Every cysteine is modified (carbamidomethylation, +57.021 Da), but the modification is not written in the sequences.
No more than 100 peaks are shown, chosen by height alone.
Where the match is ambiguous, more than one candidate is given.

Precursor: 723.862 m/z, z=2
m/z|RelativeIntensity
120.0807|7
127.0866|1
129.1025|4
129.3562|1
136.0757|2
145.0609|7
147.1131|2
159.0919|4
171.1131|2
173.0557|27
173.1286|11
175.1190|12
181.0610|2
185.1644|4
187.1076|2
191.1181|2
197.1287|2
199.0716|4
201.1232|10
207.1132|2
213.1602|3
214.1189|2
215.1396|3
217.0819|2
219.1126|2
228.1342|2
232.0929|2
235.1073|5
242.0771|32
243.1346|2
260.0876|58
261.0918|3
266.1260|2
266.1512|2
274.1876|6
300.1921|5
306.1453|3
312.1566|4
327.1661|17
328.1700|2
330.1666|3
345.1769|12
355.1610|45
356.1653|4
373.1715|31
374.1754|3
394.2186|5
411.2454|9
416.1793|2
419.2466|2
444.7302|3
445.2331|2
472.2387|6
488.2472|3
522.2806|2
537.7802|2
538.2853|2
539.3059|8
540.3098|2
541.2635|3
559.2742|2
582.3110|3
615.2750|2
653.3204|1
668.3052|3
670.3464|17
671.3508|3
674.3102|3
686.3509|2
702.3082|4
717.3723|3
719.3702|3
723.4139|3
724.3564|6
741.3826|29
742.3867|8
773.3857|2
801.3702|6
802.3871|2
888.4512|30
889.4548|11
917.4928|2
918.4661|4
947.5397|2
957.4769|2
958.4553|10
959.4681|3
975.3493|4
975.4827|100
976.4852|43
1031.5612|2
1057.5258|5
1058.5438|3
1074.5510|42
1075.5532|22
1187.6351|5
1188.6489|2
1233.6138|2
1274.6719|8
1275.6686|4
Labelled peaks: 175.1190 = y(1) +R, 274.1876 = y(2) +V, 411.2454 = y(3) +H, 539.3059 = y(4) +Q, 670.3464 = y(5) +M, 741.3826 = y(6) +A, 888.4512 = y(7) +F, 444.7302 = y(7)(2+), 975.4827 = y(8) +S, 488.2472 = y(8)(2+), 1074.5510 = y(9) +V, 537.7802 = y(9)(2+), 1187.6351 = y(10) +L, 1274.6719 = y(11) +S, 173.0557 = b(1) +(carb)-E, 260.0876 = b(2) +S, 373.1715 = b(3) +L, 472.2387 = b(4) +V, 559.2742 = b(5) +S, 394.2186 = y(3)-NH3, 522.2806 = y(4)-NH3, 653.3204 = y(5)-NH3, 957.4769 = y(8)-H2O, 958.4553 = y(8)-NH3, 1057.5258 = y(9)-NH3, 242.0771 = b(2)-H2O, 355.1610 = b(3)-H2O, 541.2635 = b(5)-H2O, 145.0609 = a(1), 232.0929 = a(2), 345.1769 = a(3), 173.1286 = int(SL-CO), 185.1644 = int(LV-CO), 187.1076 = int(VS), 191.1181 = int(FA-CO), 201.1232 = int(SL), 207.1132 = int(SF-CO), 213.1602 = int(LV), 219.1126 = int(FA), 235.1073 = int(SF), 266.1260 = int(QH), 300.1921 = int(SLV), 306.1453 = int(SFA), 120.0807 = imm. F, 261.0918 = b(2) M+1, 356.1653 = b(3)-H2O M+1, 374.1754 = b(3) M+1, 445.2331 = y(7)(2+) M+1, 538.2853 = y(9)(2+) M+1, 540.3098 = y(4) M+1, 671.3508 = y(5) M+1, 742.3867 = y(6) M+1, 889.4548 = y(7) M+1, 976.4852 = y(8) M+1, 1075.5532 = y(9) M+1, 1188.6489 = y(10) M+1, 1275.6686 = y(11) M+1
Matches:
1. (carb)-ESLVSFAMQHVR - 0.99
Chemical formula: C62H99N19O19S | Monoisotopic mass: 1445.7085 Da | Intensity explained: 84% | Cleavages seen: 11 of 11 | Protein: DnaJ homolog subfamily C member 10 (DNAJC10, Q8IXB1) | Position in protein: 223-234 | Organism: Homo sapiens | Measured neutral mass: 1445.709 Da | Stretches of unproven order: none

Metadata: Organism(s): Homo sapiens. Proteins were proteolysed with trypsin. Which fragmentation method? HCD.